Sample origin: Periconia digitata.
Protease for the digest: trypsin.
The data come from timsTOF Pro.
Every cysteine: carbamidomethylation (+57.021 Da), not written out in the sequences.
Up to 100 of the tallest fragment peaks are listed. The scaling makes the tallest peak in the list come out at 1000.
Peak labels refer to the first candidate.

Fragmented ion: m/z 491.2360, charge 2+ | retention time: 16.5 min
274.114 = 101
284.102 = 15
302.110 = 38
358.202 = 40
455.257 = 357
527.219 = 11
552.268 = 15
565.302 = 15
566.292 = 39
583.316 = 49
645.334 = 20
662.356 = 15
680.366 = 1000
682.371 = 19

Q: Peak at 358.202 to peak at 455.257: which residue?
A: The gap equals 97.055 and corresponds to proline (P), which has a residue mass of 97.053.

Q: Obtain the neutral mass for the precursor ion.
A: Mass (neutral) 980.457 Da, computed as (m/z − 1.00728) × 2.

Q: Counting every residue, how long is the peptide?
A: Its length is 9 residues.

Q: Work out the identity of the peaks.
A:
- 274.114: a_2
- 284.102: b_2-18
- 302.110: b_2
- 358.202: y_4
- 455.257: y_5
- 527.219: b_4
- 566.292: y_6-17
- 583.316: y_6
- 680.366: y_7

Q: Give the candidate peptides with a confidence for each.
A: DWPQPGPGK
Chance of being right: 99%

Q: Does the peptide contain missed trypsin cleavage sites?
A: The peptide contains none.

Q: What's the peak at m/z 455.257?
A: The m/z 455.257 peak is y_5, meaning the last 5 residues (PGPGK), charge 1+.